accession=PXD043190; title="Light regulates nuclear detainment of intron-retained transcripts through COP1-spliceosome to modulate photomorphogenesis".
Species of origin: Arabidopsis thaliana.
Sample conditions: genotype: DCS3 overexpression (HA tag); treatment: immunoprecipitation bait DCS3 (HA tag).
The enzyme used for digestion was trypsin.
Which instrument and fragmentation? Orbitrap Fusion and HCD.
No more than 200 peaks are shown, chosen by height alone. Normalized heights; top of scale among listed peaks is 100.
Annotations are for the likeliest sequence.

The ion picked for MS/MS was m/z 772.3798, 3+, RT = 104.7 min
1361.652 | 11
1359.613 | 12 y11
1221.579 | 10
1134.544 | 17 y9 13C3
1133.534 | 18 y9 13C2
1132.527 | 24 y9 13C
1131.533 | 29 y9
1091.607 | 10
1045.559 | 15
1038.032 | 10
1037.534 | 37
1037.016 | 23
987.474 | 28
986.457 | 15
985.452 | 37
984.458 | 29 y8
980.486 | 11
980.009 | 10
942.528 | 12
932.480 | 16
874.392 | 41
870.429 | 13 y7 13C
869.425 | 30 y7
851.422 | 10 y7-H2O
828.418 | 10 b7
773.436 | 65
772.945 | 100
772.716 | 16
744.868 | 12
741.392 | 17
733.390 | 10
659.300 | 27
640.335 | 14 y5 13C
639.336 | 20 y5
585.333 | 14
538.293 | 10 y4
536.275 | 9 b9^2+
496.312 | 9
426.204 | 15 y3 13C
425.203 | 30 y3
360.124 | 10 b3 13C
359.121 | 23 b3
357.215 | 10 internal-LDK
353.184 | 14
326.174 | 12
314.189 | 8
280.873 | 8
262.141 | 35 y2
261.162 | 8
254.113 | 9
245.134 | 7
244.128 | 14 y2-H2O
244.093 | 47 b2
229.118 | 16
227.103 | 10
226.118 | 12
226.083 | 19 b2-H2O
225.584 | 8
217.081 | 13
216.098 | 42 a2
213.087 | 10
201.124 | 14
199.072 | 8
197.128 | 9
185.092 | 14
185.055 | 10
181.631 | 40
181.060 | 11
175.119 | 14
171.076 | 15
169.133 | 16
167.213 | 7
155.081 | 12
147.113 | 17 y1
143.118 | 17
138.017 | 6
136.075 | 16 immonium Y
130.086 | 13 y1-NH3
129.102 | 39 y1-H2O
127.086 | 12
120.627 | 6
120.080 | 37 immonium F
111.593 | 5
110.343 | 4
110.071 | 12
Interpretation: NEDLDKLKDLFDETTLYDK
Assignment confidence: almost certain
Mods: none
Elemental formula: C102H159N23O38
Precursor mass error: -1.8 ppm
Intensity explained: 40%
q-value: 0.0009
Measured neutral mass: 2314.118 Da
Order taken from the database: N1-E2, L4-L7, E13-T14